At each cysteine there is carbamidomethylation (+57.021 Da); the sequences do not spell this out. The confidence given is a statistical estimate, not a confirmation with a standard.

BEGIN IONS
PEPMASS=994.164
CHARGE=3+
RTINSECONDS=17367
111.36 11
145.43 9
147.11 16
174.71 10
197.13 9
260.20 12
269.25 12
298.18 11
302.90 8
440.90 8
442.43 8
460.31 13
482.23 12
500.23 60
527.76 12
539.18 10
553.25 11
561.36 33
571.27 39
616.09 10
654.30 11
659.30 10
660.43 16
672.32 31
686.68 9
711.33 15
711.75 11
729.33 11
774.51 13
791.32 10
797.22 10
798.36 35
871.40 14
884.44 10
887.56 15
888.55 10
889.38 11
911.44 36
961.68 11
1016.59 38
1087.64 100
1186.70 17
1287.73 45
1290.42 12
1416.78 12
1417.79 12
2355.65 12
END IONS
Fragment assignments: 147.11 -> y(1); 260.20 -> y(2); 460.31 -> y(4); 561.36 -> y(5); 660.43 -> y(6); 887.56 -> y(8); 1016.59 -> y(9); 1087.64 -> y(10); 1186.70 -> y(11); 1287.73 -> y(12); 1416.78 -> y(13); 1417.79 -> y(13) iso1
Putative peptide: (ac)-LGTSDATGSLQGDSMTETVAENIVTSILK
Confidence: fairly confident, 90%
Modified residues: acetylation on the N-terminus
Explained intensity: 39%
Source protein: Synemin (SYNM, O15061)
Location: 620-648
Protein's organism: Homo sapiens
Observed mass: 2979.470 Da
Order not shown by the fragments: L1-T16, N22-I23, S26-I27

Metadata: Source species: Homo sapiens. Sample conditions: fraction: 10. The digest was prepared with trypsin. Which fragmentation method? HCD.